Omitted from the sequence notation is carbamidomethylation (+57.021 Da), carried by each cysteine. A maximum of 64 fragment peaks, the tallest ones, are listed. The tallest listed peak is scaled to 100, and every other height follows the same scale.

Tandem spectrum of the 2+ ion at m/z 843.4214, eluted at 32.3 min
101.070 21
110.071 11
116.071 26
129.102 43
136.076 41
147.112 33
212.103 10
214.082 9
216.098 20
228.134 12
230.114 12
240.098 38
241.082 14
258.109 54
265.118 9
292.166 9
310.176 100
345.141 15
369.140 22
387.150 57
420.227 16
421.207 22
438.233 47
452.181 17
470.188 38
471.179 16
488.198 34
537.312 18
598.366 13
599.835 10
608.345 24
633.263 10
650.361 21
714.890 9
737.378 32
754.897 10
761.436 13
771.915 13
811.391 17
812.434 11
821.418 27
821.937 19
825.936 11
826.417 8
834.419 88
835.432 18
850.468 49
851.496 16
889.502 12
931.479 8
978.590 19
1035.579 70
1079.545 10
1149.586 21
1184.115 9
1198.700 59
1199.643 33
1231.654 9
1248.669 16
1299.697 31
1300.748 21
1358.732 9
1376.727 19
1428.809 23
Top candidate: [+42.0106]-TNETYGKLEAVQYK
Estimated probability: 0.99
Calculated mass: 1684.8308 Da | Source protein: Cystatin-A (CSTA, P01040) | Observed mass: 1684.828 Da | Residues whose order the peaks leave open: T1-N2, G6-K7
Peak labels:
147.11 y1
310.18 y2
438.23 y3
537.31 y4
608.35 y5
737.38 y6
850.47 y7
1035.58 y9
599.84 y10++
1299.70 y11
650.36 y11++
258.11 b2
387.15 b3
488.20 b4
129.10 y1-H2O
292.17 y2-H2O
420.23 y3-H2O
421.21 y3-NH3
240.10 b2-H2O
241.08 b2-NH3
369.14 b3-H2O
470.19 b4-H2O
471.18 b4-NH3
633.26 b5-H2O
116.07 a1
230.11 a2
834.42 precursor-H2O++
228.13 internal VQ
265.12 internal TY
345.14 internal NET
101.07 imm(Q)
136.08 imm(Y)

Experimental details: The specimen is from Homo sapiens. Enzyme: trypsin. Fragmentation technique: HCD.